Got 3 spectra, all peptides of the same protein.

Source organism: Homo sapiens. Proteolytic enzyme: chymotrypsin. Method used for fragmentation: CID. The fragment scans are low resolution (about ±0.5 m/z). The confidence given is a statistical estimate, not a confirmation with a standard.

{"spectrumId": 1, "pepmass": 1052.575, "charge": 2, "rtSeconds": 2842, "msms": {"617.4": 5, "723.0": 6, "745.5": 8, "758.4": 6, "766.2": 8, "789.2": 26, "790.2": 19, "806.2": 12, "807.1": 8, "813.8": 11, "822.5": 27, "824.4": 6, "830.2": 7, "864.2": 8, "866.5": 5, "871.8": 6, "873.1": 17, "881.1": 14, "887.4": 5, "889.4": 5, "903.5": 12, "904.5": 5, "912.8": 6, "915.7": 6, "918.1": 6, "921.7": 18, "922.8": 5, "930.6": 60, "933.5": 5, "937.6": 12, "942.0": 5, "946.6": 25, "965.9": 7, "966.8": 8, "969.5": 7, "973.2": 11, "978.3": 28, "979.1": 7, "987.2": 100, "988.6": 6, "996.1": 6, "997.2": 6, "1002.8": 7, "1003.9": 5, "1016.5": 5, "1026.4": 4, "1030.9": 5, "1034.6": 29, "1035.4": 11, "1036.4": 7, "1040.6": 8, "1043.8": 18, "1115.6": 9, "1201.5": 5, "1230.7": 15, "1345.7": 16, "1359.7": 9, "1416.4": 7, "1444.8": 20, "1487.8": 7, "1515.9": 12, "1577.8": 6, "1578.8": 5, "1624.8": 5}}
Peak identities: 1359.7 [y12], 1487.8 [y13 +K], 1624.8 [y14 +H], 918.1 [y16^2 +PI], 946.6 [y17^2 +G], 617.4 [b6], 745.5 [b7 +K], 1115.6 [b10 +NQK], 1230.7 [b11 +D], 1345.7 [b12 +D], 1444.8 [b13 +V], 1515.9 [b14 +A], 822.5 [b15^2 +Q], 873.1 [b16^2 +T], 930.6 [b17^2 +D], 987.2 [b18^2 +L], 937.6 [y17-H2O^2], 969.5 [b9-H2O], 1043.8 [parent-H2O^2]
First choice: VLGPIHKNQKDDVAQTDLL 99%

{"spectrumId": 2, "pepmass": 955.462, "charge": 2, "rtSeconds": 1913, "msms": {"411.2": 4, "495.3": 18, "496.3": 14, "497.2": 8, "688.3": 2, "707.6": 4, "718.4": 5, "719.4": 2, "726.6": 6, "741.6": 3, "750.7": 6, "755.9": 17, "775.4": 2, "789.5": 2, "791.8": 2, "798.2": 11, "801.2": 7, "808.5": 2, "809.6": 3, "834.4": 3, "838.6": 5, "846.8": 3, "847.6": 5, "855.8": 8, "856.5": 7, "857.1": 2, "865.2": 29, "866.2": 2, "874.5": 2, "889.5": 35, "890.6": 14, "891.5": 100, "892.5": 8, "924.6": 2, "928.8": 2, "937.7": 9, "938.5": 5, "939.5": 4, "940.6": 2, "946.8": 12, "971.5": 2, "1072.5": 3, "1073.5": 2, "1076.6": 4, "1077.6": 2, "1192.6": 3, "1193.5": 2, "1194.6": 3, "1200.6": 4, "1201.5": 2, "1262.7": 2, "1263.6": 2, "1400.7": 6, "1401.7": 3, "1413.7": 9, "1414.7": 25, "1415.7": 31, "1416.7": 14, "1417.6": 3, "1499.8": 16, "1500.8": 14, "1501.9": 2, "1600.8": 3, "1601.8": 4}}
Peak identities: 411.2 [y3 +TQY], 838.6 [y7], 1076.6 [y9 +HT], 1262.7 [y11 +GE], 798.2 [y15^2], 834.4 [b9], 971.5 [b10 +H], 1072.5 [b11 +T], 1200.6 [b12 +K], 1400.7 [b14 +SL], 1499.8 [b15 +V], 1600.8 [b16 +T], 865.2 [b17^2 +Q], 855.8 [y16^2 or b17-H2O^2], 946.8 [parent-H2O^2], 1073.5 [b11+i], 1077.6 [y9+i], 1201.5 [b12+i], 1263.6 [y11+i], 1401.7 [b14+i], 1500.8 [b15+i]
First choice: LSDSGSTGEHTKSLVTQY 99%

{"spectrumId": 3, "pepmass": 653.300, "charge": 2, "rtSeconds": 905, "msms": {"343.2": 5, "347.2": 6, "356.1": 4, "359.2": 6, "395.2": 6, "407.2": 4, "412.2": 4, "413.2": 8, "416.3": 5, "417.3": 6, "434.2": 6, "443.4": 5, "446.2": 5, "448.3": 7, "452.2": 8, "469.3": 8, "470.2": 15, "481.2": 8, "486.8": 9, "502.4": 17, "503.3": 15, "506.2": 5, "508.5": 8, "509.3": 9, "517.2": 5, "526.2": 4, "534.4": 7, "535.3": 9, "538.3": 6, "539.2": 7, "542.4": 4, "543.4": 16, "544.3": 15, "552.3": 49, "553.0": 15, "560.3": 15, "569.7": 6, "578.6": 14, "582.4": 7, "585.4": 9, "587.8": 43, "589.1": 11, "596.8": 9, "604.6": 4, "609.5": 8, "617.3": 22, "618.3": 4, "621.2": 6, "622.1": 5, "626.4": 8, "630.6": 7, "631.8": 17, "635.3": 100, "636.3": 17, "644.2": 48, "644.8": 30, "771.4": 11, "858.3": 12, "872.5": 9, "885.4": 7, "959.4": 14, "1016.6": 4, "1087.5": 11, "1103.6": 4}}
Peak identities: 448.3 [y4], 585.4 [y5 +H], 771.4 [y7 +GE], 872.5 [y8 +T], 1016.6 [y10 +GS], 1103.6 [y11 +S], 552.3 [y11^2], 434.2 [b5], 535.3 [b6 +T], 858.3 [b9 +GEH], 1087.5 [b11 +TK], 587.8 [b12^2 +S], 416.3 [b5-H2O], 517.2 [b6-H2O], 959.4 [b10 or y9], 644.2 [parent-H2O^2]
First choice: SDSGSTGEHTKSL 99%

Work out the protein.
Amino acid transporter heavy chain SLC3A2 (SLC3A2, P08195).

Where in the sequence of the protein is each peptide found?
VLGPIHKNQKDDVAQTDLL (260-278), LSDSGSTGEHTKSLVTQY (405-422), SDSGSTGEHTKSL (406-418).

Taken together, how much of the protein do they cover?
Of 630 residues, they cover 37 (6%).